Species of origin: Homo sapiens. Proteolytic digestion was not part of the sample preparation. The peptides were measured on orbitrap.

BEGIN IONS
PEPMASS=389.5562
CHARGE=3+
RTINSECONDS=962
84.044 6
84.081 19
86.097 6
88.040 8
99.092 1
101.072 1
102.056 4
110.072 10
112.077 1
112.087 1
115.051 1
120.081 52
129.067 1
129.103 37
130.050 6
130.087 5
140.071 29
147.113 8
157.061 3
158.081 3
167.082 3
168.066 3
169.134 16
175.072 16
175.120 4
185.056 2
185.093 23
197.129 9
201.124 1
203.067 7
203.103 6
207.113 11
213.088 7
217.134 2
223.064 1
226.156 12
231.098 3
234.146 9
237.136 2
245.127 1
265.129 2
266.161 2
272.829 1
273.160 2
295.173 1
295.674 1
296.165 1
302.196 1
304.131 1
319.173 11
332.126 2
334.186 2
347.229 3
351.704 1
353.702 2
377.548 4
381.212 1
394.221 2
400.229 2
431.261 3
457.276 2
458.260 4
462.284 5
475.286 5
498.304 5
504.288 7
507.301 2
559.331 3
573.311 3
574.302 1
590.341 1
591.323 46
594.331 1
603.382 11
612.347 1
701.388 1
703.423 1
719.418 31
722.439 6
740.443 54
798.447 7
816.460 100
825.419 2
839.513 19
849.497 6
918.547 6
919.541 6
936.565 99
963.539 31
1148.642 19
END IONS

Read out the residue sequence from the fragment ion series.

Precursor m/z = 389.5562, charge = 3+, neutral mass = 1165.647 Da.

Beginning at water plus a proton (19.018), read the y ions from the C-terminus:
y1 147.113: +128.095 = K
y2 234.146: +87.033 = S
y3 347.229: +113.083 = L/I
y4 475.286: +128.057 = Q
y5 603.382: +128.096 = K
y6 740.443: +137.061 = H
y7 839.513: +99.070 = V
y8 936.565: +97.052 = P
From the last y ion to the intact peptide (MH+): 230.09 = tentatively E + T, or M + V, order unknown

Sequence with mass gaps: [230.09]PVHKQLSK. Leu and Ile weigh the same, so both are written L.

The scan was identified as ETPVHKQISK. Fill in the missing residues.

230.09 Da is ET, whose residues add up to 230.090.
The peptide's calculated mass is 1165.646 Da.

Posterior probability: 0.99
Fragment matches: 84.044 is immonium E-18, 84.081 is immonium K-17, 86.097 is immonium L/I, 101.072 is immonium Q, 102.056 is a1, 110.072 is immonium H, 129.103 is y1-18, 130.087 is y1-17, 147.113 is y1, 203.103 is a2, 213.088 is b2-18, 231.098 is b2, 234.146 is y2, 302.196 is y5^2+, 334.186 is internal-PVH, 347.229 is y3, 394.221 is internal-HKQ, 457.276 is y4-18, 458.260 is y4-17, 462.284 is internal-PVHK, 475.286 is y4, 590.341 is internal-PVHKQ, 603.382 is y5, 703.423 is internal-PVHKQI, 722.439 is y6-18, 740.443 is y6, 839.513 is y7, 918.547 is y8-18, 919.541 is y8-17, 936.565 is y8
Further peaks fit a co-eluting peptide: DSFPKSGKSGR [z=3] - 175.120 is y1, 203.067 is b2, 319.173 is y3, 504.288 is y5, 591.323 is y6, 719.418 is y7, 963.539 is y9